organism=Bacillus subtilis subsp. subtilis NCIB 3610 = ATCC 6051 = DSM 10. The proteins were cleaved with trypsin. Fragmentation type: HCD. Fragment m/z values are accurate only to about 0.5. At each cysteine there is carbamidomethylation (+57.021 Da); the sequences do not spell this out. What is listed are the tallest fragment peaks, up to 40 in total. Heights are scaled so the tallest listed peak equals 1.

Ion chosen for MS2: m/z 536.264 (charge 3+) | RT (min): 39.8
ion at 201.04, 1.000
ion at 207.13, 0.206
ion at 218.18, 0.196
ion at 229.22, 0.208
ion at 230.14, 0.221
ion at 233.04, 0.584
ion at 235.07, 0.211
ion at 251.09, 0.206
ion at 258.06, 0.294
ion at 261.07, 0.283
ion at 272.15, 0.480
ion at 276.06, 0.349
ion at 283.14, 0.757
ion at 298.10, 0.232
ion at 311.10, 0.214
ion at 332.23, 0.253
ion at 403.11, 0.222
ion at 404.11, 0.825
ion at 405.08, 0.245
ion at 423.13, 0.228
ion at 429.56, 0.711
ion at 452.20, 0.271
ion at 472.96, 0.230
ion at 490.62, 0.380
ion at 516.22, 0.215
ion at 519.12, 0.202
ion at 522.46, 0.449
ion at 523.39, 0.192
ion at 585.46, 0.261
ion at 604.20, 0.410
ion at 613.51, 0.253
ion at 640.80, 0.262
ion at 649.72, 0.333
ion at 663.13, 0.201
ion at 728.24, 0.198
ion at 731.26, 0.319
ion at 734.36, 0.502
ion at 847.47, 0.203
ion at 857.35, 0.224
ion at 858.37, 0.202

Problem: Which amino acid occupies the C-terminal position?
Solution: Residue: lysine (K).

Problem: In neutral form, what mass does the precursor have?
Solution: The value is 1605.770 Da, the product of (m/z − 1.00728) and 3.

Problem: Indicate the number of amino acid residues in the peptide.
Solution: Its length is 15 residues.

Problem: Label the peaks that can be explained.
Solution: 404.11 y3, 604.20 y5, 857.35 y8, 429.56 y8++, 472.96 y9++, 229.22 b2, 663.13 b6, 847.47 b8, 731.26 b14++, 516.22 y4-NH3, 298.10 b3-H2O, 201.04 a2, 405.08 y3 iso1

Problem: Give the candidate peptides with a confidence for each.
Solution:
1. DLSLAYSPGVAEPCK [confident, 99%]